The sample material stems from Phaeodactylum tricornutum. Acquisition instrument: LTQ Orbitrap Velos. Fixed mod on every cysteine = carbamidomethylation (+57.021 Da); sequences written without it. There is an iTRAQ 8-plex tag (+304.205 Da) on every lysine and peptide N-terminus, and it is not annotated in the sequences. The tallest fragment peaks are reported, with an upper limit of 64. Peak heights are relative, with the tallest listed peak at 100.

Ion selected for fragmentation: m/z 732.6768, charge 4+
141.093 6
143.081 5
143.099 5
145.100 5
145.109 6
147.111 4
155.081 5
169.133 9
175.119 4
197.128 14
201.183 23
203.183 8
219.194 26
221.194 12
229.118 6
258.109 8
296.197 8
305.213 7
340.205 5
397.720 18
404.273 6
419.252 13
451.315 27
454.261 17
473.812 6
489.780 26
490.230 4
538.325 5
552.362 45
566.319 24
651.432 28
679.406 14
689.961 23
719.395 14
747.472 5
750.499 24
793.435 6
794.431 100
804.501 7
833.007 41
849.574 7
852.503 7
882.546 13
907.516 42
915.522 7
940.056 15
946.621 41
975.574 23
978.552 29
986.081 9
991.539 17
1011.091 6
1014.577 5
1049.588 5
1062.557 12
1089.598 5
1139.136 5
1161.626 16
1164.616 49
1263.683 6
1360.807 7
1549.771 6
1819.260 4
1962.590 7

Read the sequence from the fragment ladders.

Neutral precursor mass: 2926.678 Da, from m/z 732.6768 at charge 4+.

y ladder (C-terminus first), start = water + proton (19.018):
y1 451.315: +432.297 = K(+304.21)
y2 552.362: +101.047 = T
y3 651.432: +99.070 = V
y4 750.499: +99.067 = V
y5 849.574: +99.075 = V
y6 946.621: +97.047 = P
Remaining mass between the last y ion and MH+: 1981.06 = a stretch of undetermined residues

b fragments, read from the N-terminus, starting with one proton (1.007):
b1 419.252: +418.245 = N with the terminal +304.21
b2 566.319: +147.067 = F
b3 679.406: +113.087 = L/I
b4 794.431: +115.025 = D
b5 907.516: +113.085 = L/I
b6 978.552: +71.036 = A
b7 1049.588: +71.036 = A
b8 1164.616: +115.028 = D
b9 1263.683: +99.067 = V
b(n) 1549.771: +286.088 = a stretch of undetermined residues

Given the precursor mass, the b ion at 1549.771 and the y ion at 946.621 break bonds that are 432.30 apart: K(+304.21)

Reading, N- to C-terminus: NFLDLAADV(286.088 Da)KPVVVTK (unresolved stretches are given as masses). Any L could be I.

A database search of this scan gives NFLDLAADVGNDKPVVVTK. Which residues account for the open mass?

286.088 = GND (calculated 286.091)
Whole peptide: calculated 2926.690 Da, measured 2926.678.

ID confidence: 99%
Fragment matches:
143.08 → internal-AA
169.13 → internal-PV-CO
197.13 → internal-PV
229.12 → internal-LD
258.11 → internal-AAD
296.20 → internal-PVV
305.21 → tag ion
419.25 → b1
451.32 → y1
473.81 → y6(2+)
538.33 → a2
552.36 → y2
566.32 → b2
651.43 → y3
679.41 → b3
689.96 → y7(2+)
719.40 → internal-GNDK
747.47 → y8(2+)
750.50 → y4
794.43 → b4
804.50 → y9(2+)
833.01 → y10(2+)
849.57 → y5
882.55 → y11(2+)
907.52 → b5
940.06 → y12(2+)
946.62 → y6
975.57 → y13(2+)
978.55 → b6
991.54 → b13(2+)
1011.09 → y14(2+)
1049.59 → b7
1089.60 → b15(2+)
1139.14 → b16(2+)
1164.62 → b8
1263.68 → b9
1549.77 → b12